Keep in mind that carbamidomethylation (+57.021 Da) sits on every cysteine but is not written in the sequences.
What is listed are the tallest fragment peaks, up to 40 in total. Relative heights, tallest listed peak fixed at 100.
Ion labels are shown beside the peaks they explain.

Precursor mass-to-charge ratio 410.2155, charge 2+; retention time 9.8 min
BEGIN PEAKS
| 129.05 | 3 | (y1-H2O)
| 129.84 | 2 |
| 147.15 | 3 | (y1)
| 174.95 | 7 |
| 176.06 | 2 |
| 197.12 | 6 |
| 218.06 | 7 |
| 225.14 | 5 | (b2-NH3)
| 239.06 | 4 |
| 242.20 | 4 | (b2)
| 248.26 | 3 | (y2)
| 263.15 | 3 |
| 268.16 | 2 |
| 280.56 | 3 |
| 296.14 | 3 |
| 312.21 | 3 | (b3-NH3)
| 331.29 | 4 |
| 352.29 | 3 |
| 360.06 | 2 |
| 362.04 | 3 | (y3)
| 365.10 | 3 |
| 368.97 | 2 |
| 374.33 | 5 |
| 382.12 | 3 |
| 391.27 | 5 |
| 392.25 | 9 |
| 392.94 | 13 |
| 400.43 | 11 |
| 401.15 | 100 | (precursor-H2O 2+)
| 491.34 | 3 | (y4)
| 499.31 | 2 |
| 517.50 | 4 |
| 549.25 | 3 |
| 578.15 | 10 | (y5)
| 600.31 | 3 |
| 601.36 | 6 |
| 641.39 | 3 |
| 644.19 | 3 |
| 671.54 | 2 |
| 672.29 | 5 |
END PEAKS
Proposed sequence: QISENTK (firm, 98%)
Calculated monoisotopic mass: 818.4134 Da
Matched intensity: 51%
Cleavages seen: 5 of 6
Protein: Beta-1,6-galactofuranosyltransferase WbbI (wbbI, P37749)
Residues: 298-304
Taxon: Escherichia coli
Neutral mass: 818.416 Da
Residues whose order the peaks leave open: Q1-I2

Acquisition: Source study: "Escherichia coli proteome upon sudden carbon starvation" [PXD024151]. The analysed material came from Escherichia coli. The sample: material: cells. Proteins were subjected to digestion with trypsin. Data were collected with CID fragmentation on LTQ Orbitrap Elite. Fragments were measured at unit resolution, so match them within 0.5 m/z.